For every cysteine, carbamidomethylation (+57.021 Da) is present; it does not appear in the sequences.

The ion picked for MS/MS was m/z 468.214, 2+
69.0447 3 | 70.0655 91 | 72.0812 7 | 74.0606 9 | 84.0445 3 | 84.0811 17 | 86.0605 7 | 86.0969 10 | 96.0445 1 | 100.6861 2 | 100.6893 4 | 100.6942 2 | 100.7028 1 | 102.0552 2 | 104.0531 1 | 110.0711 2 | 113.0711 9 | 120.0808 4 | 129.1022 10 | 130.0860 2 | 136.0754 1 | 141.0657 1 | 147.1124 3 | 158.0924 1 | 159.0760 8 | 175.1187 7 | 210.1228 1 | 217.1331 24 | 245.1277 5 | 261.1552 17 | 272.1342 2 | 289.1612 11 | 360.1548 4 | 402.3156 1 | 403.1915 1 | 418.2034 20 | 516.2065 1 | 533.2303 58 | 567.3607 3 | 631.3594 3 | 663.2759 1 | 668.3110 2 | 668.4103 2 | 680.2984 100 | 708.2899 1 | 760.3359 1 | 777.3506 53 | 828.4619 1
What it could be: {"GTPFDENR": "near certain"}
Mods: none; Molecular formula: C39H58N12O15; Calculated monoisotopic mass: 934.4145 Da; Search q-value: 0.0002; Measured neutral mass: 934.413 Da
What each peak is: 70.07 Imm-P; 74.06 Imm-T; 84.04 Imm-E-18; 102.06 Imm-E; 120.08 Imm-F; 141.07 b(2)-18; 158.09 y(1)-17; 159.08 b(2); 175.12 y(1); 217.13 int. PF-28; 245.13 int. PF; 272.13 y(2)-17; 289.16 y(2); 360.15 int. PFD; 418.20 y(3); 516.21 y(4)-17; 533.23 y(4); 663.28 y(5)-17; 680.30 y(5); 777.35 y(6)

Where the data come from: organism=Schistosoma mansoni. Recorded for this sample: material: esophageal fragment of adult worm; time: adult, 45 days after mouse infection. Peptides were generated by digestion with trypsin. The instrument was Q Exactive HF.